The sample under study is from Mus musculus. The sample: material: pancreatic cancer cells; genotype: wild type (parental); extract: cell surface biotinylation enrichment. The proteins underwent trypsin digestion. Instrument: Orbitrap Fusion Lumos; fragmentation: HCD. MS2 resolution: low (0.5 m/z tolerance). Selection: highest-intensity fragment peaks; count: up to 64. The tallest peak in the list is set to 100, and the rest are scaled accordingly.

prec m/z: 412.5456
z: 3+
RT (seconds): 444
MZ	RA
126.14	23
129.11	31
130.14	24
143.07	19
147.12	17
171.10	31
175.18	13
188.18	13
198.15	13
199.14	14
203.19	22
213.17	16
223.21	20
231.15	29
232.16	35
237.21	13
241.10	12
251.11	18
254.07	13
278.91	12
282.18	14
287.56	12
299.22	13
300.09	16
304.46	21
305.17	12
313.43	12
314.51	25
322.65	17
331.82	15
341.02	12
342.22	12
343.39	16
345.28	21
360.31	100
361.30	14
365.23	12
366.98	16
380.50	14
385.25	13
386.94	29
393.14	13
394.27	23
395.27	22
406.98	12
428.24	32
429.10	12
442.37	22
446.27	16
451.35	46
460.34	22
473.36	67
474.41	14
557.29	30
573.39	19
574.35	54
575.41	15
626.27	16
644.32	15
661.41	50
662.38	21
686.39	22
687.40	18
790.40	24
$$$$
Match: QSTEESTIGRK [0.99]
PTMs: none
Calculated monoisotopic mass: 1234.6153 Da
Mass error: -0.3 ppm
Matched intensity: 37%
Cleavages seen: 7 of 10
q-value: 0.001
Source protein: Zinc transporter ZIP10 (Slc39a10, Q6P5F6)
Location: 536-546
Species: Mus musculus
Neutral mass: 1234.615 Da
Peak assignments:
  147.12 y1
  360.31 y3
  473.36 y4
  574.35 y5
  661.41 y6
  790.40 y7
  460.34 y8^2+
  446.27 b4
  129.11 y1-H2O
  342.22 y3-H2O
  198.15 b2-H2O
  199.14 b2-NH3
  428.24 b4-H2O
  361.30 y3 M+1
  429.10 b4-H2O M+1
  474.41 y4 M+1
  575.41 y5 M+1